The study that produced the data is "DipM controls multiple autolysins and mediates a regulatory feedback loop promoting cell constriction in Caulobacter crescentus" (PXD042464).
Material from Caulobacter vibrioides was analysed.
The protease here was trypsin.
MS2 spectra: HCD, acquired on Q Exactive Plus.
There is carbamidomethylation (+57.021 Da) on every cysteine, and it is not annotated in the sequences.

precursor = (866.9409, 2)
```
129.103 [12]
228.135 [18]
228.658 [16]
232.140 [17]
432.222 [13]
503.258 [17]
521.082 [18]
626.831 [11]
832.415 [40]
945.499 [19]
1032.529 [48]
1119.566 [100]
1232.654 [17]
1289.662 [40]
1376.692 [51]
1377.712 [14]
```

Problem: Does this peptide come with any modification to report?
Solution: None to report.

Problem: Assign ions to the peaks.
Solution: 232.140 (y2 +GR), 432.222 (y4 +AE), 503.258 (y5 +A), 832.415 (y8 +ETV), 945.499 (y9 +I), 1032.529 (y10 +S), 1119.566 (y11 +S), 1232.654 (y12 +L), 1289.662 (y13 +G), 1376.692 (y14 +S), 228.135 (b3 +AGV)

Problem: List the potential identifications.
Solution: AGVESGLSSIETVAAEGR
Certainty: 99%

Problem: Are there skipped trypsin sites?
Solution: There are none.

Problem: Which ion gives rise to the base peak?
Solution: Assignment for m/z 1119.566: y11, i.e. the last 11 residues (SSIETVAAEGR), charge 1+.